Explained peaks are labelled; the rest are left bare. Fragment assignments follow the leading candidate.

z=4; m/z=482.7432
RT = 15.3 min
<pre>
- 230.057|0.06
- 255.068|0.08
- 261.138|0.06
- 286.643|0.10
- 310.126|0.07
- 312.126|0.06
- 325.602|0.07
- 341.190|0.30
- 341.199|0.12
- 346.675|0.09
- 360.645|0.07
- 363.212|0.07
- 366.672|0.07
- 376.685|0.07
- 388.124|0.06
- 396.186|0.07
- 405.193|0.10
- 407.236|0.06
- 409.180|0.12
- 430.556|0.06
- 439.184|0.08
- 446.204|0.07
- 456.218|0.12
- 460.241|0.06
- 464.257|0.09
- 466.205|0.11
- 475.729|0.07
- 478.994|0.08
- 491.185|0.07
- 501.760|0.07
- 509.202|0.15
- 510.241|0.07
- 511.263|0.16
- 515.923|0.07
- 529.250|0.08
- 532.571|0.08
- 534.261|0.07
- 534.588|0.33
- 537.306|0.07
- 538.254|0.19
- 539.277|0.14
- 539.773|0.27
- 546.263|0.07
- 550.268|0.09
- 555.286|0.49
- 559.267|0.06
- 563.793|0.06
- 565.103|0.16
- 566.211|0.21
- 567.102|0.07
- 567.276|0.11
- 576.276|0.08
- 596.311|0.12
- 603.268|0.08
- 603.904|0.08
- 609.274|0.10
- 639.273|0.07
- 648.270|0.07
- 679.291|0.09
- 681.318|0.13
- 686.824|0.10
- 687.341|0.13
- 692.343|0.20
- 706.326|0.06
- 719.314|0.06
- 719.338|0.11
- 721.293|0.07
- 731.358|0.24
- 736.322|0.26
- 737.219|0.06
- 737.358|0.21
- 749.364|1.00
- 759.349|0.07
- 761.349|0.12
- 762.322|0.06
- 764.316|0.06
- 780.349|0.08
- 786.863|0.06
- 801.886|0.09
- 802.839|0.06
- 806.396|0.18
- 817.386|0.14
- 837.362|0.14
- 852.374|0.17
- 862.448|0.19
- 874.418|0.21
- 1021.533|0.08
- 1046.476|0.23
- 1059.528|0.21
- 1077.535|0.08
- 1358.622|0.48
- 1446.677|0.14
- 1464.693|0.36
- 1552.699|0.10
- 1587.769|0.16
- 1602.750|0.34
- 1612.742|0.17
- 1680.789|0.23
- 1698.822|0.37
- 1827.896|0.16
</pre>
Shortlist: none found

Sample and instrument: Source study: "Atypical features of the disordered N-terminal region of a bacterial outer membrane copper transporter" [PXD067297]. Species sampled: Caulobacter vibrioides NA1000. The sample: strain: NA1000; medium: PYE. Enzyme: trypsin. Acquisition instrument: timsTOF Pro.